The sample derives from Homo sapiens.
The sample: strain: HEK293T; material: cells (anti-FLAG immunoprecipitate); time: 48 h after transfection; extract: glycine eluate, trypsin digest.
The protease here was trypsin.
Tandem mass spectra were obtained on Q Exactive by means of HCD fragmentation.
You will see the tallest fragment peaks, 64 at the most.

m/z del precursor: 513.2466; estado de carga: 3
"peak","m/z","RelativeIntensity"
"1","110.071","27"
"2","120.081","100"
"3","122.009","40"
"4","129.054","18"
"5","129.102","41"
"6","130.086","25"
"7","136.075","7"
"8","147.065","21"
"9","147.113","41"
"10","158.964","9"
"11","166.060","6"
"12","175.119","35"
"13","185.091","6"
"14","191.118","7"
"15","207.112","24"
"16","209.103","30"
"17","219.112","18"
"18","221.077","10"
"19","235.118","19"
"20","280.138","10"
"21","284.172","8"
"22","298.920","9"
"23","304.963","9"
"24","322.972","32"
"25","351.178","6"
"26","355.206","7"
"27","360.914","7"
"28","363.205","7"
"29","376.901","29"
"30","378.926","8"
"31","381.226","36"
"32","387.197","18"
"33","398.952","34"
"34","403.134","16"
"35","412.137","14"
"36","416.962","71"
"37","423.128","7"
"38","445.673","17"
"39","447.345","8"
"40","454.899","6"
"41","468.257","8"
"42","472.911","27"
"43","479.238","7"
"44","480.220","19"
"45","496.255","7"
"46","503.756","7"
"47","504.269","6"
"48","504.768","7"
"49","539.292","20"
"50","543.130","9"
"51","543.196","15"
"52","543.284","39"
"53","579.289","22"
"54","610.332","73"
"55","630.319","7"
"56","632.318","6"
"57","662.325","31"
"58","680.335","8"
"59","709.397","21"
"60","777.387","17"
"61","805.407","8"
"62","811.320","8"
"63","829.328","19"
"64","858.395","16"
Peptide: AHAAQ[Deamidated]VTC[Methylthio]VAASPHK [0.95]
Error: +0.2 ppm
Explained intensity: 39%
Protein match: Methylosome protein WDR77 (WDR77, Q9BQA1)
Neutral mass: 1536.718 Da
Order not shown by the fragments: A1-H2
Peak identities: Imm-H at 110.071, y1-H2O at 129.102, y1-NH3 at 130.086, y1 at 147.113, y3++ at 191.118, b2 at 209.103, b3 at 280.138, y2 at 284.172, b4 at 351.178, y7++ at 355.206, y3 at 381.226, y4 at 468.257, b5 at 480.220, y5 at 539.292, b6 at 579.289, y6 at 610.332, b7-H2O at 662.325, b7 at 680.335, y7 at 709.397, b8-H2O at 811.320, b8 at 829.328, y8 at 858.395